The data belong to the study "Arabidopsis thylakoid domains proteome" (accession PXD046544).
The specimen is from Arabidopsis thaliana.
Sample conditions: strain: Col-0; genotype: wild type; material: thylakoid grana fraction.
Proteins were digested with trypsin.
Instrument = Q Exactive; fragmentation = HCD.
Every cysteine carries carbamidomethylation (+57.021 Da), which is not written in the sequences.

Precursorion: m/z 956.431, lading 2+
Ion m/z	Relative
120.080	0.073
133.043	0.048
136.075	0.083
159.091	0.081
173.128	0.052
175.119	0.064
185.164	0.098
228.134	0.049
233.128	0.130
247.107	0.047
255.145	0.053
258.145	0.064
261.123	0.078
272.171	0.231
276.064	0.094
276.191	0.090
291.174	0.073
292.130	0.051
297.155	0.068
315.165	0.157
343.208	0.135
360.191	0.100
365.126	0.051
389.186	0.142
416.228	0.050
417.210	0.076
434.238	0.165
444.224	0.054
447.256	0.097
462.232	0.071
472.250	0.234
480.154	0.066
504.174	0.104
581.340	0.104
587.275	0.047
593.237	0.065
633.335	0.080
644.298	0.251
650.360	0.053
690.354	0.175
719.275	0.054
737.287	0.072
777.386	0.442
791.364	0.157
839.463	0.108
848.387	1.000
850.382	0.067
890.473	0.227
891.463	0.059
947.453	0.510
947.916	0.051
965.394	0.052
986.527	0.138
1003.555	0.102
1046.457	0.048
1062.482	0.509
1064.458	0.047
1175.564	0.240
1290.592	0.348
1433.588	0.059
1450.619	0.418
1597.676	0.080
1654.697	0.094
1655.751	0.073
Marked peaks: 175.119 is y1, 272.171 is y2, 343.208 is y3, 472.250 is y4, 587.275 is y5, 644.298 is y6, 791.364 is y7, 848.387 is y8, 947.453 is y9, 1062.482 is y10, 1175.564 is y11, 1290.592 is y12, 1450.619 is y13, 1597.676 is y14, 1654.697 is y15, 258.145 is b3, 315.165 is b4, 462.232 is b5, 737.287 is b7, 965.394 is b9, 1064.458 is b10, 255.145 is y2-17, 1433.588 is y13-17, 297.155 is b4-18, 444.224 is b5-18, 719.275 is b7-18, 1046.457 is b10-18, 434.238 is a5, 947.916 is parent-17^2+, 228.134 is internal GLG, 276.064 is internal CD, 365.126 is internal GFC, 480.154 is internal GFCD, 504.174 is internal CDLD, 120.080 is imm(F), 133.043 is imm(C(cam))
Candidate: SGLGFCDLDVGFGDEAPR (almost certain, 99%)
PTMs: only the fixed ones; Elemental formula: C82H122N22O29S; Theoretical neutral mass: 1910.8469 Da; Cleavages seen: 15 of 17; Order not shown by the fragments: S1-L3